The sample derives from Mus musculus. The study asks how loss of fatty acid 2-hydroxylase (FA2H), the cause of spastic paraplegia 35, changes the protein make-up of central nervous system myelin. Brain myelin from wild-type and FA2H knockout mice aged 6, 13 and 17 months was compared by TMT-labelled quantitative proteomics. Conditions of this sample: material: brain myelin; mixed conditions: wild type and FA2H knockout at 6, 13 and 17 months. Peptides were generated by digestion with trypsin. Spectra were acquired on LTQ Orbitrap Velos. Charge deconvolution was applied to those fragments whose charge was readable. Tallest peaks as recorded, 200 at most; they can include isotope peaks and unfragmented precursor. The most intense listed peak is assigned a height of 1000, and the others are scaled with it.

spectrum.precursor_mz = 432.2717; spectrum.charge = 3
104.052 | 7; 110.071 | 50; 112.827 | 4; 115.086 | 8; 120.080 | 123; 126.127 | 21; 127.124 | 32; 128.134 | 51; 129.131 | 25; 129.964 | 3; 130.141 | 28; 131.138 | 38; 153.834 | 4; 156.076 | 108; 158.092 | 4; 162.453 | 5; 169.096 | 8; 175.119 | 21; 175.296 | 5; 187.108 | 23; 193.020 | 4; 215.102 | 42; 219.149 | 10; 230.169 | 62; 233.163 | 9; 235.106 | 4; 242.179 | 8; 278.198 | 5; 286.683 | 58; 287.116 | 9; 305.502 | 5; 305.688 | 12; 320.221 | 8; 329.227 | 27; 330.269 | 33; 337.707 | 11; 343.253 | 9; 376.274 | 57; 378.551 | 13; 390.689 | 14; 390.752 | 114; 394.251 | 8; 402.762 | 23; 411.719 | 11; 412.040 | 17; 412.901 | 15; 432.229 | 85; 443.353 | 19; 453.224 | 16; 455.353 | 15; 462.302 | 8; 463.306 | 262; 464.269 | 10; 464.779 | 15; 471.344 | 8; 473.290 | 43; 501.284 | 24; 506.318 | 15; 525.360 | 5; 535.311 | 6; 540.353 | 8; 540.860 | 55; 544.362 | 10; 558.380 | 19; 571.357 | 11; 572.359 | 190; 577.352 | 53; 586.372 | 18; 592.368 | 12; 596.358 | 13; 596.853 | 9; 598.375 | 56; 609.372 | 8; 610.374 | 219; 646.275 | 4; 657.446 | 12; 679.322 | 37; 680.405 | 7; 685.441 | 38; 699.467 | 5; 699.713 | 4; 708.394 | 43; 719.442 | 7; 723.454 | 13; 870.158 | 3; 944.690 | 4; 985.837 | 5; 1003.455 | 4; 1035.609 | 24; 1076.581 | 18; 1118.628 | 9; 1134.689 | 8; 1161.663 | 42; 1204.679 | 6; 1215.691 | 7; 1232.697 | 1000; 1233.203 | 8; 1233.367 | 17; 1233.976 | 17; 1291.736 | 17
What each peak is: [(376.274, "y1 +K[+229.1629]"), (463.306, "y2 +S"), (610.374, "y3 +F"), (305.688, "y3^2"), (723.454, "y4 +I"), (540.860, "y5^2 +K[+229.1629]"), (598.375, "y6^2 +D"), (215.102, "b2 +VD"), (572.359, "b3 +K[+229.1629]"), (286.683, "b3^2"), (685.441, "b4 +I"), (592.368, "y3-H2O"), (187.108, "a2"), (544.362, "a3"), (657.446, "a4"), (586.372, "internal DK[+229.1629]I"), (120.080, "imm(F)"), (230.169, "intact tag"), (126.127, "reporter"), (127.124, "reporter"), (128.134, "reporter"), (129.131, "reporter"), (130.141, "reporter"), (131.138, "reporter")]
Likeliest peptide: VDK[+229.1629]IFSK[+229.1629]
Confidence: 0.90
Modified residues: a TMT 6/10/11-plex tag on K3 and a TMT 6/10/11-plex tag on K7
Error: -10.0 ppm
Share of listed intensity explained: 39%
Bonds covered: 6 of 6
From protein: Visinin-like protein 1 (Vsnl1, P62761)
Residues: 151-157
Taxon: Mus musculus
Neutral mass: 1293.793 Da
Stretches of unproven order: none